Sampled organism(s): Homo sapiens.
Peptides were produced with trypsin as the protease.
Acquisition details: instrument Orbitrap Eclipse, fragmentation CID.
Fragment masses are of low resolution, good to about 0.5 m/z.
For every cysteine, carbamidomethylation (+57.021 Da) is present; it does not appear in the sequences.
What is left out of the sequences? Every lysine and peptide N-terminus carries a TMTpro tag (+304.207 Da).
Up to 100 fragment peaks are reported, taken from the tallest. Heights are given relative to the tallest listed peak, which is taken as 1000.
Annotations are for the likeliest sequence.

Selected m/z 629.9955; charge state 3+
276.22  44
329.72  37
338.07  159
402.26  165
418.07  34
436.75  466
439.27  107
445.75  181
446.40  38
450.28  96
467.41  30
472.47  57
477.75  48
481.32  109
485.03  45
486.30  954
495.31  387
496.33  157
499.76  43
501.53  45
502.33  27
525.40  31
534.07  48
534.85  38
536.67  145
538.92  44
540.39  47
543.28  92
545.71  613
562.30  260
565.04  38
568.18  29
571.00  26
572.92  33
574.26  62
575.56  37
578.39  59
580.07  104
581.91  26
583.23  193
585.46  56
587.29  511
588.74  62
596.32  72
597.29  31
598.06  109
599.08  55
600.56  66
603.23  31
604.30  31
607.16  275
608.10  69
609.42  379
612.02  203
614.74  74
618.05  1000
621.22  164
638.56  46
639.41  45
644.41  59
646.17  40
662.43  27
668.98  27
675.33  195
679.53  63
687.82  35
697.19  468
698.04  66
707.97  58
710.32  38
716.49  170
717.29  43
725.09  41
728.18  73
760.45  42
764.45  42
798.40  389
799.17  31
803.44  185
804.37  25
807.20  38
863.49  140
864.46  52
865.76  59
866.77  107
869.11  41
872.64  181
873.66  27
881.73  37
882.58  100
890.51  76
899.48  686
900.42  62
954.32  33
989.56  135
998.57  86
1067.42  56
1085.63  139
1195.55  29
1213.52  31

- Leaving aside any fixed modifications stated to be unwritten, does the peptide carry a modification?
  Modifications to report: none.

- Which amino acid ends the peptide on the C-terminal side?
  Arginine (R).

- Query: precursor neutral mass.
  1886.965 Da = 3 × (m/z − 1.00728).

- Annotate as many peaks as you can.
  276.22 y2 +TR, 439.27 y3 +Y, 583.23 y5 +SG, 798.40 y7 +TN, 899.48 y8 +T, 450.28 y8(2+), 998.57 y9 +V, 499.76 y9(2+), 1085.63 y10 +S, 543.28 y10(2+), 1213.52 y11 +Q, 607.16 y11(2+), 562.30 b2 +EQ, 675.33 b3 +L, 803.44 b4 +Q, 402.26 b4(2+), 890.51 b5 +S, 445.75 b5(2+), 989.56 b6 +V, 495.31 b6(2+), 545.71 b7(2+) +T, 596.32 b8(2+) +T, 587.29 b8-H2O(2+), 716.49 b11-H2O(2+), 697.19 y6 or b10(2+), 804.37 b4 iso1, 900.42 y8 iso1

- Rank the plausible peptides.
  EQLQSVTTNSGYTR, probability 99%

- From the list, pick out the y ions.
  y2, y3, y5, y7, y8, y9, y10 and y11.